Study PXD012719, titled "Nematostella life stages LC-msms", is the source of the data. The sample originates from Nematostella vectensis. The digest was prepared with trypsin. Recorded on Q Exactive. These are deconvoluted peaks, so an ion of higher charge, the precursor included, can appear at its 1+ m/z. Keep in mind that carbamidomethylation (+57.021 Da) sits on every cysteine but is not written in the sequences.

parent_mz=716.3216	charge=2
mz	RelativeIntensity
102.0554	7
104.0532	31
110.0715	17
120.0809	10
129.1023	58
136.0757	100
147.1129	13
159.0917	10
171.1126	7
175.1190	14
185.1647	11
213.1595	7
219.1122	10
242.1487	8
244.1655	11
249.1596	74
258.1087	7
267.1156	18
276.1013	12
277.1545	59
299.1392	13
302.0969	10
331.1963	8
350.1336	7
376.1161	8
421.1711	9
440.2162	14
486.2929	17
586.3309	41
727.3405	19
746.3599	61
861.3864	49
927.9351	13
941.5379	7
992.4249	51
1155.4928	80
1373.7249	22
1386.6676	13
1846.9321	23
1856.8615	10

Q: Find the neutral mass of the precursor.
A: 1430.629 Da, found by subtracting 1.00728 from the m/z and multiplying the difference by 2.

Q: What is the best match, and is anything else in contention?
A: IYYMDCPSNLR 99%

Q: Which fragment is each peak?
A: 104.0532 (imm M), 136.0757 (imm Y), 175.1190 (y1), 249.1596 (a2), 277.1545 (b2), 440.2162 (b3), 586.3309 (y5), 746.3599 (y6), 861.3864 (y7), 992.4249 (y8), 1155.4928 (y9)

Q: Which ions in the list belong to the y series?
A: y1, y5, y6, y7, y8 and y9.

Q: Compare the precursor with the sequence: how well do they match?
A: Computed m/z 716.3234, giving -2.5 ppm error.